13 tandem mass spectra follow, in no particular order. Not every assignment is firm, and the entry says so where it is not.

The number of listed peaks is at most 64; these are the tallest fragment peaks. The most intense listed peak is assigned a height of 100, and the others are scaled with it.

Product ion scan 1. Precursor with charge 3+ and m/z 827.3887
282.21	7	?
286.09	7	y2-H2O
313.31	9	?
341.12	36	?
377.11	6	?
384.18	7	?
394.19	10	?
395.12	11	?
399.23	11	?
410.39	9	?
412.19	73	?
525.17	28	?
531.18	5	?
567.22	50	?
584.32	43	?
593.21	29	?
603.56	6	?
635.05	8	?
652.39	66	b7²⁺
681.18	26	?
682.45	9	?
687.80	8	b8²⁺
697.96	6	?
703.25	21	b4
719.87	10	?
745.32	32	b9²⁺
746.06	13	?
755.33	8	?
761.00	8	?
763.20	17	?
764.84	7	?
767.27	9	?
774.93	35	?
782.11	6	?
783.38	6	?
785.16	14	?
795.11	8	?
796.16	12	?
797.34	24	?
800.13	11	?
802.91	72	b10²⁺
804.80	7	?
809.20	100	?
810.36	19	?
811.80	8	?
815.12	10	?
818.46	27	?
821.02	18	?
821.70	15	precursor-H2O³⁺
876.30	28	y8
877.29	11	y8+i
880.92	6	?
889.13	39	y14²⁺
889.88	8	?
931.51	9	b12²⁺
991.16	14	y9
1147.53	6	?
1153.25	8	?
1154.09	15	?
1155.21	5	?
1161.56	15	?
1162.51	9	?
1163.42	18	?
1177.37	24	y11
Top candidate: [+229.1629]-QTEDK[+229.1629]QDADDQENGSGER (fairly high)

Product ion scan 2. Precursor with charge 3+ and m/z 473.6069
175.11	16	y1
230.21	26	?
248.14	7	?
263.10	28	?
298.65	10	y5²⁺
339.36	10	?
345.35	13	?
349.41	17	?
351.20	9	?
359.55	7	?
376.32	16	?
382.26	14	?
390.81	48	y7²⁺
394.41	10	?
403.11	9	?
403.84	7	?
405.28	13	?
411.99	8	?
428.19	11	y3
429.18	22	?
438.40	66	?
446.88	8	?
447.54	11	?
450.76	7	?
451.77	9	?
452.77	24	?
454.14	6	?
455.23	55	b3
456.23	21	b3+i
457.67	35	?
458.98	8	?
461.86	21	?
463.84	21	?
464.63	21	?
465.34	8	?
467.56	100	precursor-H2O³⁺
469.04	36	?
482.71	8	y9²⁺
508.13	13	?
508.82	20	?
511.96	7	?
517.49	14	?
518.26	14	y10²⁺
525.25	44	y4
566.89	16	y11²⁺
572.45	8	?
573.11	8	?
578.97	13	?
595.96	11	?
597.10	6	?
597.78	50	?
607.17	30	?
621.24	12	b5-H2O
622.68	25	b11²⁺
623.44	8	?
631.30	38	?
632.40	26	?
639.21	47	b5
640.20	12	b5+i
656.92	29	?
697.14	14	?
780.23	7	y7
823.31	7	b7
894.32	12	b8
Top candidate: [+229.1629]-GPAPSPSAPPRR (high)

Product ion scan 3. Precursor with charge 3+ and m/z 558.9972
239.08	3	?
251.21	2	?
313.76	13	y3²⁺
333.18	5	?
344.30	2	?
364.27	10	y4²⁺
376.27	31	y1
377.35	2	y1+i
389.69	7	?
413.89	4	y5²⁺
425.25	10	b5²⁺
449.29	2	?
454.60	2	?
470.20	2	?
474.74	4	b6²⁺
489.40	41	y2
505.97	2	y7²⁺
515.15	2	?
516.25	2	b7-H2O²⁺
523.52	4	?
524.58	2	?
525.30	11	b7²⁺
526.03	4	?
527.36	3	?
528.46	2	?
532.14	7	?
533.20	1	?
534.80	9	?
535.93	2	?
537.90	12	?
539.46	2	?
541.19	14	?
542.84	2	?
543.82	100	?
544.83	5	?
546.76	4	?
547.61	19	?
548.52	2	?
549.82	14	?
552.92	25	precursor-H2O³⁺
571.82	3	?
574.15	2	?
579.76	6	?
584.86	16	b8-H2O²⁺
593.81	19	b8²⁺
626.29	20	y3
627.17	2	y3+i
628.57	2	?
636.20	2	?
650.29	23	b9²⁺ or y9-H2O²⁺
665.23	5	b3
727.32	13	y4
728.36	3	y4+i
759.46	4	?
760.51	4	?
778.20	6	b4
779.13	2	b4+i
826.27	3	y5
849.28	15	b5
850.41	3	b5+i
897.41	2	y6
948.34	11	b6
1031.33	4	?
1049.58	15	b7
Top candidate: [+229.1629]-QFC[+57.0215]IAVTHLK[+229.1629] (high)

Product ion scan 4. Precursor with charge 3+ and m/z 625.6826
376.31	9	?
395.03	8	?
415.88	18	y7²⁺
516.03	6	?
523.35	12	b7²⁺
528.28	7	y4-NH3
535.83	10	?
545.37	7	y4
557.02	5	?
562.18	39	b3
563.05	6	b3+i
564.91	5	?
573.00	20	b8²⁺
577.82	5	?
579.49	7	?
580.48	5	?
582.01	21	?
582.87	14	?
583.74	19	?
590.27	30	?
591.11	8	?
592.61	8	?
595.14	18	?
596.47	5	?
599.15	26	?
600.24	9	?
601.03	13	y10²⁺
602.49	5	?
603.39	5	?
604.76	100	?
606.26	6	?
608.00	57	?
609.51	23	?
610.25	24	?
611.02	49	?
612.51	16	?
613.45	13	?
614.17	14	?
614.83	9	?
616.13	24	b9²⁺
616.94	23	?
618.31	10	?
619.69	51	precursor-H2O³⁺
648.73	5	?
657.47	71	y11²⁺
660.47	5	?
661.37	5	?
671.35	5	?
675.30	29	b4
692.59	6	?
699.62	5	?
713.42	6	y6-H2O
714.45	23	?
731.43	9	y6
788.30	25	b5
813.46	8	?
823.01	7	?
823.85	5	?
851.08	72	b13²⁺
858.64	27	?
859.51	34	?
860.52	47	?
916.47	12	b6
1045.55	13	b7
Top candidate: [+229.1629]-GC[+57.0215]DLLQEVSVTIRR (high)

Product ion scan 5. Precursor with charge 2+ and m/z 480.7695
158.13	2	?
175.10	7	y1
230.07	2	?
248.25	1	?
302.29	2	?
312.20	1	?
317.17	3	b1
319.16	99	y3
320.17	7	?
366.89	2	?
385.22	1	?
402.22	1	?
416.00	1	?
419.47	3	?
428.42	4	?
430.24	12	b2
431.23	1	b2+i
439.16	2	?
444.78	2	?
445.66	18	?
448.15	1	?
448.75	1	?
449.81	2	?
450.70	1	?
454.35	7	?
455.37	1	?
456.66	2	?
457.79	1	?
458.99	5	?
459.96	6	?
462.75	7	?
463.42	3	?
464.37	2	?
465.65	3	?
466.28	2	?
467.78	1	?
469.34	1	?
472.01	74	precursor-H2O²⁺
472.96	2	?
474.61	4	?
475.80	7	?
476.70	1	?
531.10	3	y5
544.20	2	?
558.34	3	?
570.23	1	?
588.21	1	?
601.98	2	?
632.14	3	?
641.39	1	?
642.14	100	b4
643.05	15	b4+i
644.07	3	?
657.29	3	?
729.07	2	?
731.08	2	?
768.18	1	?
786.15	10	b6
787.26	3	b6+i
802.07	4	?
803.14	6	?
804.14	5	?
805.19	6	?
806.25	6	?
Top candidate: [+229.1629]-SLPDSGR (medium); else [+229.1629]-SIPDSGR (very low)
The sequence fits with Ile and with Leu.

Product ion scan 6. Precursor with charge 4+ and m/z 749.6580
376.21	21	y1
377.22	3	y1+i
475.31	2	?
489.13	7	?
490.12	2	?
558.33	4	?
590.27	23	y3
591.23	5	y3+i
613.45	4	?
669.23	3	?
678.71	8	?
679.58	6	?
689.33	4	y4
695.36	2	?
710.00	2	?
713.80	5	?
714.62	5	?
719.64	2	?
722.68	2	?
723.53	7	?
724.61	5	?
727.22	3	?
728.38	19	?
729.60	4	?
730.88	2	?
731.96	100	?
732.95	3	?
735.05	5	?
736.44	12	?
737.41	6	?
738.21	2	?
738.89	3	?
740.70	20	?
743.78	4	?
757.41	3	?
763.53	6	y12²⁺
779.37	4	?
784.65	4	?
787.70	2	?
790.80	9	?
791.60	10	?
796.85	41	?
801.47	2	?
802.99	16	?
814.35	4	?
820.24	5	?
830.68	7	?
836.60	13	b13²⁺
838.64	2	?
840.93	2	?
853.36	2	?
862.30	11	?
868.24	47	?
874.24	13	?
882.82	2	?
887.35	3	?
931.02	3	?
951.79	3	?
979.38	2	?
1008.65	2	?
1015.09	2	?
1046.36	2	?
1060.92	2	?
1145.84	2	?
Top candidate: [+229.1629]-QVLSNENTQLNSNNGYLSTVTIK[+229.1629] (fairly high)

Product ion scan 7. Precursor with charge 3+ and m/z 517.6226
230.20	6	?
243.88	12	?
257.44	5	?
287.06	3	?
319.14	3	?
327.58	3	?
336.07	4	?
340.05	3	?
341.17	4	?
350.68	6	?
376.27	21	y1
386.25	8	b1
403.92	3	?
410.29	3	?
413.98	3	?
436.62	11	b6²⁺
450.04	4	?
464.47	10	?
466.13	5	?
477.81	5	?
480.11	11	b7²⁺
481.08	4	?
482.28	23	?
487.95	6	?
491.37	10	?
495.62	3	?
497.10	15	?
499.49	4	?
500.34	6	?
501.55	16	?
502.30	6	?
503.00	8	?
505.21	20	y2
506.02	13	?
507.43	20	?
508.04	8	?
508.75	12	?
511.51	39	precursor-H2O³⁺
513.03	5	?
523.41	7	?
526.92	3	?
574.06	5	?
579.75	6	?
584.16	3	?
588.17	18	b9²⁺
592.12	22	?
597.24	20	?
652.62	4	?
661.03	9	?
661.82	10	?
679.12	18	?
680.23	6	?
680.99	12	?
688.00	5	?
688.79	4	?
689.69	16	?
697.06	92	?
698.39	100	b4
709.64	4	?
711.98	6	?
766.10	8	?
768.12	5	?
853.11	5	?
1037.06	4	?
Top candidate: [+229.1629]-RQPSSSSSEK[+229.1629] (high)

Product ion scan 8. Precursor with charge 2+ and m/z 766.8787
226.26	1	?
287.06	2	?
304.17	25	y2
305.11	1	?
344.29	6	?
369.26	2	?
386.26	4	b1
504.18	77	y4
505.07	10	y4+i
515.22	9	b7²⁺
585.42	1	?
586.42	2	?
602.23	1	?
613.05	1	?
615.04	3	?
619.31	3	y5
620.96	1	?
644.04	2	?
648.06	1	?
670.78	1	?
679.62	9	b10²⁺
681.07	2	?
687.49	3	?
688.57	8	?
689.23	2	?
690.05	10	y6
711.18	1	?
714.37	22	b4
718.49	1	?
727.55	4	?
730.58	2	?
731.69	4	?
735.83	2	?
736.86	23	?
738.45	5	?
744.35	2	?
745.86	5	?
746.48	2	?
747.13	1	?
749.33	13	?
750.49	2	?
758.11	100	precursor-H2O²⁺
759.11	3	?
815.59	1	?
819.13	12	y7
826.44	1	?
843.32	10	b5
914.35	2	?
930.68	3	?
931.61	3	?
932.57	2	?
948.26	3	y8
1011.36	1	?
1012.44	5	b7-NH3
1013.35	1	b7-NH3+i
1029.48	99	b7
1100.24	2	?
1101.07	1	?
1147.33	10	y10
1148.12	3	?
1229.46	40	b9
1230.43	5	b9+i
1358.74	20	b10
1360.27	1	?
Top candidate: [+229.1629]-RAQEEADAEER (high)

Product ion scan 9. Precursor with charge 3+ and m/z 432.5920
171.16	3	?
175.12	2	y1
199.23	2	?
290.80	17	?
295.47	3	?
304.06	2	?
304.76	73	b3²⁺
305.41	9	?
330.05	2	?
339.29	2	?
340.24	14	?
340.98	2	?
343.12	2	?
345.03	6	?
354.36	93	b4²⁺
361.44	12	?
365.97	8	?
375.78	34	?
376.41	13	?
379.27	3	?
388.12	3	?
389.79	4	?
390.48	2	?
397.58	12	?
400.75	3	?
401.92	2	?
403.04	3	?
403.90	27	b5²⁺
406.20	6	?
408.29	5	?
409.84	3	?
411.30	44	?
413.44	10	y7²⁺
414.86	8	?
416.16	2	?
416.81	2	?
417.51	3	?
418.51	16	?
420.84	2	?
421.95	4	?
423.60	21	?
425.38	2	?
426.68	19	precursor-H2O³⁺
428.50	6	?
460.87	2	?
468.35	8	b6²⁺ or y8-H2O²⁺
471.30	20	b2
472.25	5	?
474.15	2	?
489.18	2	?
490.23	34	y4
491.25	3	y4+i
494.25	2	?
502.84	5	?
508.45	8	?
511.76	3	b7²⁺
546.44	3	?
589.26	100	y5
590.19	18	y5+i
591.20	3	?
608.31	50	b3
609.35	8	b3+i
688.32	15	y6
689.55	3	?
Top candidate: [+229.1629]-IQHVVESVR (high)

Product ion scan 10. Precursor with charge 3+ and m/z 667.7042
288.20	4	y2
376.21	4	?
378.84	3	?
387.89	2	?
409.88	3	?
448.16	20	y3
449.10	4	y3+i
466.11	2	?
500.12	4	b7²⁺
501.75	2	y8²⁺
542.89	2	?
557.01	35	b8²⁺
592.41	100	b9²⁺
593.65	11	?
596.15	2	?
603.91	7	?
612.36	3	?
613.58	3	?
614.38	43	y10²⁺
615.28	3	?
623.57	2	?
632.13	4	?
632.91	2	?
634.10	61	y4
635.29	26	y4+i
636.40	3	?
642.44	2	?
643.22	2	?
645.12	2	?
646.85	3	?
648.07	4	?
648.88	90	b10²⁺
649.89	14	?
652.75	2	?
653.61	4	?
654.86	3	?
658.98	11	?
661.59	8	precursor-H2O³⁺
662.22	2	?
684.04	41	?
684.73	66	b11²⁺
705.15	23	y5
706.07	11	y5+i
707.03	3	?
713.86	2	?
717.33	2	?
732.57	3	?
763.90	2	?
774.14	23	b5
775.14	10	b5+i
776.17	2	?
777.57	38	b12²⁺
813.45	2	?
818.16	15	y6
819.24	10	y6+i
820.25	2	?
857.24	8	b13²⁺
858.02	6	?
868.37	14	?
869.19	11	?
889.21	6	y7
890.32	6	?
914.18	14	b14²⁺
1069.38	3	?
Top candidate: [+229.1629]-LGC[+57.0215]TLPQLAIAWC[+57.0215]LR (high)

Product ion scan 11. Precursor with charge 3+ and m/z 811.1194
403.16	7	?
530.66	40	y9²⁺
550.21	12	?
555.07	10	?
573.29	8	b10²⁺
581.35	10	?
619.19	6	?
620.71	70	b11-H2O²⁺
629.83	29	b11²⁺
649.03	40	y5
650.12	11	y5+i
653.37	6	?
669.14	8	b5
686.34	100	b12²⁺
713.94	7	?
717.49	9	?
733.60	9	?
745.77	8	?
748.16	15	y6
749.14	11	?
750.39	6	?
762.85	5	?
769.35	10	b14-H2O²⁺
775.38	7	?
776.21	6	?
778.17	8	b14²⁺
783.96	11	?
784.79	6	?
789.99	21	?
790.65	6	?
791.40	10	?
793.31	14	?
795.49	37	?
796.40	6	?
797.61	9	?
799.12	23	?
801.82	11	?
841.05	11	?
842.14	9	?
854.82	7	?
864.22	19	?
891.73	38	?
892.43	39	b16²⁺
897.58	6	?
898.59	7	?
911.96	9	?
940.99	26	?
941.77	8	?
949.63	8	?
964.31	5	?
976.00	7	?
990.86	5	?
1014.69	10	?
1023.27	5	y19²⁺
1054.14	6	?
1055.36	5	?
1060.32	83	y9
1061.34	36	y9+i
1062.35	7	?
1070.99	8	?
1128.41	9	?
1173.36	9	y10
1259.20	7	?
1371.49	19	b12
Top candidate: [+229.1629]-VGLGISQSSSLLPSQVPFETR (fairly high)

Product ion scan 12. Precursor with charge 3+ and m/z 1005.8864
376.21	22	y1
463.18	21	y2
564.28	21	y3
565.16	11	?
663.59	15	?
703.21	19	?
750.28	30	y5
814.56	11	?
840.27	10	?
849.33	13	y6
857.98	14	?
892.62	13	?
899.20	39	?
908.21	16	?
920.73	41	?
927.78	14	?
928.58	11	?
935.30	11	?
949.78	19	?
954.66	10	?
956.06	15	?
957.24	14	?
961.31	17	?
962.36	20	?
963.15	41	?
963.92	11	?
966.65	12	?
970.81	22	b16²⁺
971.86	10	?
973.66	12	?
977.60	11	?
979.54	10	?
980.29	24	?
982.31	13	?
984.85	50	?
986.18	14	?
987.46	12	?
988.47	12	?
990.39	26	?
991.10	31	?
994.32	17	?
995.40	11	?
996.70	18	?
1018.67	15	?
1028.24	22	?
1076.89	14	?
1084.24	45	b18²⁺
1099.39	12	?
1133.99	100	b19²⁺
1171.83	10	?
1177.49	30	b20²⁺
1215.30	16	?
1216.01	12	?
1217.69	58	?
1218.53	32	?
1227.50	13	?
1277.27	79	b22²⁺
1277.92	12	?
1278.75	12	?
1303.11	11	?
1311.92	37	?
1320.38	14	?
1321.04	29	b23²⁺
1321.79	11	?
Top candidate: [+229.1629]-HVVDATLQEEAC[+57.0215]SLASLLVSVTSK[+229.1629] (fairly high)

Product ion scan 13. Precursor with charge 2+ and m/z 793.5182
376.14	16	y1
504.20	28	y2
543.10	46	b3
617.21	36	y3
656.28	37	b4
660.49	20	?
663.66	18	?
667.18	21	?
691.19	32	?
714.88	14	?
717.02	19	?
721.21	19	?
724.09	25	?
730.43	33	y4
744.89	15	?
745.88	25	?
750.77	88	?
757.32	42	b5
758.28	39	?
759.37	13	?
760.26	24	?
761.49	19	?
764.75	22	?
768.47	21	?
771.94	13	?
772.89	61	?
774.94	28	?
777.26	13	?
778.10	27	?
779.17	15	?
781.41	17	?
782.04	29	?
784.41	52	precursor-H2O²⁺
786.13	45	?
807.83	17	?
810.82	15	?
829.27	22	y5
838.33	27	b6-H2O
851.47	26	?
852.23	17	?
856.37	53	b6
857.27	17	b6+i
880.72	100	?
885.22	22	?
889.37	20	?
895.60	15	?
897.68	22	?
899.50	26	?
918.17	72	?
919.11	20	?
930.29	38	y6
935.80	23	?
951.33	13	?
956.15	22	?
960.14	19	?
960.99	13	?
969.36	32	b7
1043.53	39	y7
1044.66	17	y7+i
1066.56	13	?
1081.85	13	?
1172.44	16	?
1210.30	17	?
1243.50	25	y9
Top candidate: [+229.1629]-LAELTVLLQK[+229.1629] (high)

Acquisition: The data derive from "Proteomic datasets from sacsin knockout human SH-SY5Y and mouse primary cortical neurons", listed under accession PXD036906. This sample is of Mus musculus origin. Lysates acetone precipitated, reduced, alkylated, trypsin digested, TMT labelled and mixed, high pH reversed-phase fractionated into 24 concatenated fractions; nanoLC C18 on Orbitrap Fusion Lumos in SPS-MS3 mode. Enzymatic digestion was performed using trypsin. Fragmentation | CID. Low-resolution MS/MS; allow 0.5 m/z on fragment masses.